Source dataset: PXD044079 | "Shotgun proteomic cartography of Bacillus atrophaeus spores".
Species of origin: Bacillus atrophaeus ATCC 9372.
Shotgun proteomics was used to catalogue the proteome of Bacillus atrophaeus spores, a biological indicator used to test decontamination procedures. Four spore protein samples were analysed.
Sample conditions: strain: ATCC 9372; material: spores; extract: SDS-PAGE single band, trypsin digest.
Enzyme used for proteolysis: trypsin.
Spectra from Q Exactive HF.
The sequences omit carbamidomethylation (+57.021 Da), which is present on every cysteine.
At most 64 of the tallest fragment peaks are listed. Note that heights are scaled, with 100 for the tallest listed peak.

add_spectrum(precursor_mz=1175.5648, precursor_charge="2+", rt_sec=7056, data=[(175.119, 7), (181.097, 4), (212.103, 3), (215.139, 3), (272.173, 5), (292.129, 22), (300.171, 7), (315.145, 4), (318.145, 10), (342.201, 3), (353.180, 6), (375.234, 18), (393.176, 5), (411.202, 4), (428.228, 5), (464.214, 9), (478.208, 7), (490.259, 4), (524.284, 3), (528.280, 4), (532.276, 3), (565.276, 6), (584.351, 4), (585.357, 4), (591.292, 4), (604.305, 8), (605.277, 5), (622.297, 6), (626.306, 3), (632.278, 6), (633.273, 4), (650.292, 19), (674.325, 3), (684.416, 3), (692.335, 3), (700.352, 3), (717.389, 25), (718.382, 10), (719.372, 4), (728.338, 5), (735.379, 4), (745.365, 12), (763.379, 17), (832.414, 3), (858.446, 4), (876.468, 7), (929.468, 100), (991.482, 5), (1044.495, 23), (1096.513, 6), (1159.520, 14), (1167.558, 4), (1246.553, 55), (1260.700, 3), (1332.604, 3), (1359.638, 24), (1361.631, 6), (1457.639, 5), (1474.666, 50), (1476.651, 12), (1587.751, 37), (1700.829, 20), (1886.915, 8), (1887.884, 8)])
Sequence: ATYQWLIDISDDPDLNDSLR, confident, 99%
Modified residues: none
Elemental formula: C103H156N26O37
Share of listed intensity explained: 83%
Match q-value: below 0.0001
Source protein: Component of the inner spore coat (BATR1942_01040, A0ABM5LTI7)
Organism: Bacillus atrophaeus
Order not shown by the fragments: A1-Q4, S18-L19
Explained peaks: y1 175.119; internal WL-CO 272.173; internal YQ 292.129; internal WL 300.171; internal QW 315.145; b3-H2O 318.145; internal LID 342.201; y3 375.234; internal TYQ 393.176; internal QWL 428.228; b4 464.214; internal YQW 478.208; y4 490.259; internal WLID 528.280; internal YQWL 591.292; y5 604.305; a5 622.297; b5-H2O 632.278; b5-NH3 633.273; b5 650.292; y6 717.389; a6 735.379; b6-H2O 745.365; b6 763.379; y7 832.414; b7-H2O 858.446; b7 876.468; y8 929.468; b8 991.482; y9 1044.495; y10 1159.520; y11 1246.553; y12 1359.638; y13-NH3 1457.639; y13 1474.666; y14 1587.751; y15 1700.829; y16 1886.915